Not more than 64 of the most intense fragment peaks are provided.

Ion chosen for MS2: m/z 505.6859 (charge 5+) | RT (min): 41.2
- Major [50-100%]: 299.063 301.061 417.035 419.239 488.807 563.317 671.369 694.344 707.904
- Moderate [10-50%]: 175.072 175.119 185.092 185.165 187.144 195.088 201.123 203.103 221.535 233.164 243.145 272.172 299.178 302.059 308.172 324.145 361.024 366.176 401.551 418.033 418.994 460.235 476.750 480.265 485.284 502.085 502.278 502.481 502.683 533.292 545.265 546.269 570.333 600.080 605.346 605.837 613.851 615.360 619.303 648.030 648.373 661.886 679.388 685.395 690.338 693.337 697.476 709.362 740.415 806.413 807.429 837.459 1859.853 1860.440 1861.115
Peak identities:
* 195.088 = b2
* 308.172 = b3
* 366.176 = int HID
* 401.551 = y10³⁺
* 419.239 = y7²⁺
* 476.750 = y8²⁺
* 502.085 = precursor-H2O⁵⁺
* 502.278 = precursor-NH3⁵⁺
* 502.481 = precursor-NH3⁵⁺ 13C
* 502.683 = precursor-NH3⁵⁺ 13C2
* 533.292 = y9²⁺
* 563.317 = b15³⁺
* 605.346 = b11²⁺
* 661.886 = b12²⁺
* 685.395 = y18³⁺
* 740.415 = y6
* 837.459 = y7
Matches:
#1 HGLYLPTRVTAIHIDPATHRQK 90%
PTMs: none
Monoisotopic mass: 2523.3823 Da
Precursor mass error: +4.3 ppm
Explained intensity: 25%
Bonds covered: 9 of 21
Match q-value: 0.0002
From protein: Fatty acid synthase (FASN, P49327)
Measured neutral mass: 2523.393 Da
Order not fixed by the main ion series: H1-G2, L5-A11, A17-K22

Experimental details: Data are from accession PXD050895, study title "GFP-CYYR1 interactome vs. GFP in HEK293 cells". Source species: Homo sapiens. Sample details: strain: HEK293; material: cell lysate; extract: GFP-Trap affinity pull-down. Proteins were digested with trypsin. Acquisition details: instrument Q Exactive HF-X, fragmentation HCD.